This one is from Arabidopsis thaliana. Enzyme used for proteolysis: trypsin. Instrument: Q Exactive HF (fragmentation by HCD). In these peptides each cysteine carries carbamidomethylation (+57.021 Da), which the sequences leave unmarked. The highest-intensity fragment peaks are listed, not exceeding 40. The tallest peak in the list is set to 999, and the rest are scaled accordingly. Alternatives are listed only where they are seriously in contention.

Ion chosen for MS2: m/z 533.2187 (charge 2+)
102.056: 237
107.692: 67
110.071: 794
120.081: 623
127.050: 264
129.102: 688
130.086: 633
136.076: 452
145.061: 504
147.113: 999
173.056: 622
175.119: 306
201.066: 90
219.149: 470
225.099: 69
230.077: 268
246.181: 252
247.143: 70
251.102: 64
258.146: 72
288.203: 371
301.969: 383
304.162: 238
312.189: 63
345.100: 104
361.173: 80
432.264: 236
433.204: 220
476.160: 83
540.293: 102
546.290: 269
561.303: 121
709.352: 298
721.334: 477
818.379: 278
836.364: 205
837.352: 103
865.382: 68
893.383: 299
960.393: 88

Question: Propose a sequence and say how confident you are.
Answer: {"DGGDCEWVK": "very high"}

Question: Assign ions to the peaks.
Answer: 147.113 is y1 | 246.181 is y2 | 432.264 is y3 | 561.303 is y4 | 721.334 is y5 | 361.173 is y5++ | 836.364 is y6 | 893.383 is y7 | 173.056 is b2 | 230.077 is b3 | 129.102 is y1-H2O | 130.086 is y1-NH3 | 145.061 is a2 | 476.160 is internal CEW | 102.056 is Imm-E